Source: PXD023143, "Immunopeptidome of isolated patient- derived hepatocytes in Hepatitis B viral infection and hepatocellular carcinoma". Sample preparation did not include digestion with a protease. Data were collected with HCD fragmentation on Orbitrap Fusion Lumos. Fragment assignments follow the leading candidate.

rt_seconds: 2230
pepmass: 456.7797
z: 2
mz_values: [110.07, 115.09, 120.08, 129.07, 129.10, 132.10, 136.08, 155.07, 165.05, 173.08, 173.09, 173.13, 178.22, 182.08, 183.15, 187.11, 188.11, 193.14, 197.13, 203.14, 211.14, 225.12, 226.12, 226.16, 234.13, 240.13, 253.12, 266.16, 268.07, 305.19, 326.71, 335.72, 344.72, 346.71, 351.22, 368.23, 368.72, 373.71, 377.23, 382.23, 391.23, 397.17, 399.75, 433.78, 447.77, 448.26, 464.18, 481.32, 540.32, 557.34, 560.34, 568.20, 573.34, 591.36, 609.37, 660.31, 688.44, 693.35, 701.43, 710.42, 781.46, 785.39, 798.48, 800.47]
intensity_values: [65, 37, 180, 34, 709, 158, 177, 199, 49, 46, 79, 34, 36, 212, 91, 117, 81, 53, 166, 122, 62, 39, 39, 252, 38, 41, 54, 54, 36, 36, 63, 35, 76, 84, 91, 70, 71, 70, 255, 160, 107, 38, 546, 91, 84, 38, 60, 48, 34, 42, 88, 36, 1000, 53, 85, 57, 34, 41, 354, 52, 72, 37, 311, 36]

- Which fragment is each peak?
  y1 = 132.10, a2 = 197.13, y2 = 203.14, b2 = 225.12, b5^2+ = 305.19, y6-18^2+ = 335.72, y6^2+ = 344.72, b6-18^2+ = 346.71, b7-18^2+ = 382.23, b7^2+ = 391.23, parent-18^2+ = 447.77, parent-17^2+ = 448.26, b4 = 481.32, y5 = 560.34, b5-18 = 591.36, b5 = 609.37, y6 = 688.44, b6 = 710.42, b7 = 781.46

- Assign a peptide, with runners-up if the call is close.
  * [Gln->pyro-Glu]-QIKKQTAL	99%

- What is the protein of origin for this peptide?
  Albumin (ALB, P02768), residues 546 to 553; it is shared, with other genes numbering 1.

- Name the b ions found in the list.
  b2, b4, b5, b6 and b7.